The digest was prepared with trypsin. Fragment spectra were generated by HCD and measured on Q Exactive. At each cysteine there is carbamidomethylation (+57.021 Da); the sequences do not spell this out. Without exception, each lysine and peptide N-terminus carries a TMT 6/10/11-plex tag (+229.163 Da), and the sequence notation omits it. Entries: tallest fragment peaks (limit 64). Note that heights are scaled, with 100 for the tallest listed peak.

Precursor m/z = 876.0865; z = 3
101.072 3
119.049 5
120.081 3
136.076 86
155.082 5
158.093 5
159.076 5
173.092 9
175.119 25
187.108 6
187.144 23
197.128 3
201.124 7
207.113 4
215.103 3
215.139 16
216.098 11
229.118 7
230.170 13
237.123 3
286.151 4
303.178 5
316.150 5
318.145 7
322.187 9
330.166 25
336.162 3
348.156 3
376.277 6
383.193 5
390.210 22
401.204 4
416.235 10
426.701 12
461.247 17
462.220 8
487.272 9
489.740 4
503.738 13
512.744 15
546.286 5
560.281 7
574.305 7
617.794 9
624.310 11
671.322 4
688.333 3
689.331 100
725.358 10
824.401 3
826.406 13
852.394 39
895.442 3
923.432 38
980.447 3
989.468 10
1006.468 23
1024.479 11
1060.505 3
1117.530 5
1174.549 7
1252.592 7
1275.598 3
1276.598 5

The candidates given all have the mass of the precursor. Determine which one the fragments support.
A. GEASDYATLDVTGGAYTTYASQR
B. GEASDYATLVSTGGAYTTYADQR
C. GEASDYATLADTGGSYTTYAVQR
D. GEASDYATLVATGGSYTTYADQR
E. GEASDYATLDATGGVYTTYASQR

Candidate A: GEASDYATLDVTGGAYTTYASQR. b and y ions matched in the spectrum: 20 for A, 9 for B, 9 for C, 9 for D and 16 for E.

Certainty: near certain, 99%
What each peak is: 689.33 b5 | 136.08 Imm-Y | 852.39 b6 | 923.43 b7 | 330.17 internal-TLD | 175.12 y1 | 1006.47 b8-H2O | 187.14 internal-TL-CO | 390.21 y3 | 461.25 y4 | 215.14 internal-TL | 230.17 tag ion | 826.41 y7 | 624.31 y5 | 1024.48 b8 | 216.10 internal-SQ | 725.36 y6 | 416.24 b2 | 989.47 y8 | 173.09 internal-AT | 487.27 b3 | 201.12 internal-VT | 574.31 b4 | 1252.59 b10 | 229.12 internal-LD | 1174.55 y11 | 187.11 internal-DV-CO | 303.18 y2 | 159.08 internal-AS | 155.08 internal-AT-H2O | 1117.53 y10 | 158.09 y1-NH3 | 316.15 internal-DVT | 1276.60 y12 isotope | 286.15 y2-NH3 | 401.20 internal-ATLD | 671.32 b5-H2O | 824.40 a6 | 197.13 internal-TL-H2O | 895.44 a7 | 215.10 internal-DV | 1275.60 y12 | 101.07 Imm-Q | 1060.51 y9